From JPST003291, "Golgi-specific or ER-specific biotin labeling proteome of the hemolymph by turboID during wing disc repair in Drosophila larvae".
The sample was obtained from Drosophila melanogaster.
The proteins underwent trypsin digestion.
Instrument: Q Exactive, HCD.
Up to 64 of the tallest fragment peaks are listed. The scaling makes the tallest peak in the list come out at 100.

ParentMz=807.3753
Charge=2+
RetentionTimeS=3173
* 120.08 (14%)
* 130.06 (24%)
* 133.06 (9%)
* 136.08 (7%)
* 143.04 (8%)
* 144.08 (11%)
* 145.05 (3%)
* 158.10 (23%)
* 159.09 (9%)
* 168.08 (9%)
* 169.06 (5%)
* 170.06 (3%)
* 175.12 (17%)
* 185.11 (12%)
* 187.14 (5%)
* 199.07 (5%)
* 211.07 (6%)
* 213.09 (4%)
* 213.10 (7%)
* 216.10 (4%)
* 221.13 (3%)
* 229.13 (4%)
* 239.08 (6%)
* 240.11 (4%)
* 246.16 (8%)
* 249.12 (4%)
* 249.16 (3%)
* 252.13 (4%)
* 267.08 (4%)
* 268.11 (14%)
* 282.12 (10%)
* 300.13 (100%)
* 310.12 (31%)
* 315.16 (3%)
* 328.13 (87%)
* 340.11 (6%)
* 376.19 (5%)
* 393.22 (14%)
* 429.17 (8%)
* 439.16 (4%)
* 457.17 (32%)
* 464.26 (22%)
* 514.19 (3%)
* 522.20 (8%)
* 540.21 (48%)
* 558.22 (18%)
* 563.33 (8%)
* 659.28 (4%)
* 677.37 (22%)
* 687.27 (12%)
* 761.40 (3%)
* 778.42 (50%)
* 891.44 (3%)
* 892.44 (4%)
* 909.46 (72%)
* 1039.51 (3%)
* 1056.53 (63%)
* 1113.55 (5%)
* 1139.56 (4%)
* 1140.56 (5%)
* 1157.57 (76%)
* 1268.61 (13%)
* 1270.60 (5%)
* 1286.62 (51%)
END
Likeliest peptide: (+26.02)-DWETFMTNVAFAR [85%]
Intensity explained: 79% | Bond coverage: 11 of 12 | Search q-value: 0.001 | From protein: Larval serum protein 1 alpha chain (Lsp1alpha, P11995) | Residues: 118-130 | Residues whose order the peaks leave open: D1-W2
Interpreted peaks: 120.08 imm. F | 159.09 imm. W | 175.12 y1 | 216.10 TN internal | 221.13 TF-CO internal | 229.13 y2-NH3 | 246.16 y2 | 249.12 TF internal | 300.13 a2 | 310.12 b2-H2O | 315.16 TNV internal | 328.13 b2 | 376.19 y3-NH3 | 393.22 y3 | 429.17 a3 | 439.16 b3-H2O | 457.17 b3 | 464.26 y4 | 540.21 b4-H2O | 558.22 b4 | 563.33 y5 | 677.37 y6 | 687.27 b5-H2O | 761.40 y7-NH3 | 778.42 y7 | 891.44 y8-H2O | 892.44 y8-NH3 | 909.46 y8 | 1039.51 y9-NH3 | 1056.53 y9 | 1139.56 y10-H2O | 1140.56 y10-NH3 | 1157.57 y10 | 1268.61 y11-H2O | 1286.62 y11